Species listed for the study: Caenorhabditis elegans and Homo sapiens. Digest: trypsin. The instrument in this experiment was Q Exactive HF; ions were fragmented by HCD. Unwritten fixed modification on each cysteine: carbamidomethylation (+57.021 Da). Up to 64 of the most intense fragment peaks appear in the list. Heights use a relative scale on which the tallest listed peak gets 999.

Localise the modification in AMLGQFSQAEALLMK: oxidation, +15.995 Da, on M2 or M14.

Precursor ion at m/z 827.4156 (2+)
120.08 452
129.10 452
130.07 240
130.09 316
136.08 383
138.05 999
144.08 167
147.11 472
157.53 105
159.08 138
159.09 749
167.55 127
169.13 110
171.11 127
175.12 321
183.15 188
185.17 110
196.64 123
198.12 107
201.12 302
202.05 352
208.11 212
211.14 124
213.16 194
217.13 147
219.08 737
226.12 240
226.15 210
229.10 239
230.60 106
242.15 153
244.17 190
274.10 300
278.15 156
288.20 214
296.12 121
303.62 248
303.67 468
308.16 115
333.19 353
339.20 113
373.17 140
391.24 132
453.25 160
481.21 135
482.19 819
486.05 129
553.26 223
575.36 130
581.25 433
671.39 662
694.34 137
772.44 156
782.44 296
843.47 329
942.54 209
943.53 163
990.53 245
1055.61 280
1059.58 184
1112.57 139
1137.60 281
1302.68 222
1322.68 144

The assignment to M2 agrees with b2 at 219.08, y9 at 990.53 and y10 at 1137.60, while the assignment to M14 does not. The position is M2, as in AM[Oxidation]LGQFSQAEALLMK.

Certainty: near certain
Annotation: 147.11 y1; 278.15 y2; 391.24 y3; 575.36 y5; 990.53 y9; 1137.60 y10; 1322.68 y12; 219.08 b2; 129.10 y1-H2O; 130.09 y1-NH3; 120.08 imm(F)